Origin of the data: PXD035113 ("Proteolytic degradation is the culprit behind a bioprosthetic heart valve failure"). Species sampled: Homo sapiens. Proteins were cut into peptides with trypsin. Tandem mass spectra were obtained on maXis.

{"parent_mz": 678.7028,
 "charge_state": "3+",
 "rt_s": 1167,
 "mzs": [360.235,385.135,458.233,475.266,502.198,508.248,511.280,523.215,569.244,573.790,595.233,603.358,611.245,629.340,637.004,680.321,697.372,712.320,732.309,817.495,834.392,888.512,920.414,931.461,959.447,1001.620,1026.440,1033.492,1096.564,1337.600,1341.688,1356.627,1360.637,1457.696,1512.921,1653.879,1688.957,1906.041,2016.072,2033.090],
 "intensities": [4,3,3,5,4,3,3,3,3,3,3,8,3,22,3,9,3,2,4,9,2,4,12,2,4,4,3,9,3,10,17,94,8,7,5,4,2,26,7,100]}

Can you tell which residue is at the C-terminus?
Lysine [K].

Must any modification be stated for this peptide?
Yes, report carbamidomethylation on C5 and deamidation on N16.

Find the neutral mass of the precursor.
Computed: 2033.087 Da. Method: (m/z − 1.00728) × 3.

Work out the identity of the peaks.
y3 +GRK at 360.235, y4 +N(+0.98) at 475.266, y5 +K at 603.358, y7 +TL at 817.495, y8 +A at 888.512, y9 +I at 1001.620, y17 at 1906.041, b5 at 523.215, b9 at 920.414, b10 +L at 1033.492, b11++ +I at 573.790, y4-NH3 at 458.233, y15-H2O at 1653.879, b10-H2O++ at 508.248

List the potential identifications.
AGPHC(+57.02)PTAQLIATLKN(+0.98)GRK
Probability: 98%
Lower-ranked matches: none

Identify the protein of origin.
Platelet factor 4 variant (PF4V1, P10720), residues 66 to 84; number of other genes with the same peptide: 1.

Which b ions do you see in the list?
b5, b9, b10 and b11.

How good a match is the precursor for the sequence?
A theoretical m/z of 678.7020 puts the error at +1.2 ppm.

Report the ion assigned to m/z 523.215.
The ion b5 gives the peak at m/z 523.215; it corresponds to the first 5 residues (AGPHC), charge 1+.